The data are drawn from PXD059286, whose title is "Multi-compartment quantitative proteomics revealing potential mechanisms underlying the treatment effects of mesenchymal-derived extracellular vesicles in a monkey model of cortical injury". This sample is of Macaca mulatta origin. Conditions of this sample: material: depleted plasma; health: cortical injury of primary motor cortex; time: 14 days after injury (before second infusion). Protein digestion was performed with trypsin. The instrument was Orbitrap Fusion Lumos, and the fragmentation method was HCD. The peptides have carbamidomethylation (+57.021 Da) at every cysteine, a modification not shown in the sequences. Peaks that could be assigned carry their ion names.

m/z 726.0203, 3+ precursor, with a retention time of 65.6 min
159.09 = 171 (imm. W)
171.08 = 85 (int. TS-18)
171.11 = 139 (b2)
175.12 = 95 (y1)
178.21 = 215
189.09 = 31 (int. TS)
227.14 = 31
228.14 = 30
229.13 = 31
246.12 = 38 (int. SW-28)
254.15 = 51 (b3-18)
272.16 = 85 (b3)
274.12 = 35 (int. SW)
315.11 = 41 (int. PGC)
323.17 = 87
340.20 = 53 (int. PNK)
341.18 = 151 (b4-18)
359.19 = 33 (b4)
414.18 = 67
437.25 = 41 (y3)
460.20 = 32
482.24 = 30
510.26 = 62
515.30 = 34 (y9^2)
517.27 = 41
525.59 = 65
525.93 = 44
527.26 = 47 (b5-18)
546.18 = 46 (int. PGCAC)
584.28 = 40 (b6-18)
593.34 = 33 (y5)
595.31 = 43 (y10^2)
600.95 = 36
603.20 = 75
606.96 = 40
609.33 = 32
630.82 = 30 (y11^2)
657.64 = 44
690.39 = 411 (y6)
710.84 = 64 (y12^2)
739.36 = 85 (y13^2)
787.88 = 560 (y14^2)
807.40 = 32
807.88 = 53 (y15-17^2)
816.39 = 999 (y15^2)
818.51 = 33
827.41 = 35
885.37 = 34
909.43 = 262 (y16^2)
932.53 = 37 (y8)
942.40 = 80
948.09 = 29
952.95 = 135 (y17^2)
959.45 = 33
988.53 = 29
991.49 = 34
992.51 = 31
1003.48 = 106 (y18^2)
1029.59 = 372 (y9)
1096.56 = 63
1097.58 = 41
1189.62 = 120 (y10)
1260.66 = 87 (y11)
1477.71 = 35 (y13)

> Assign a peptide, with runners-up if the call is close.
GITSWGPGCACPNKPGVYVR
Assignment confidence: 0.99
Close rivals: none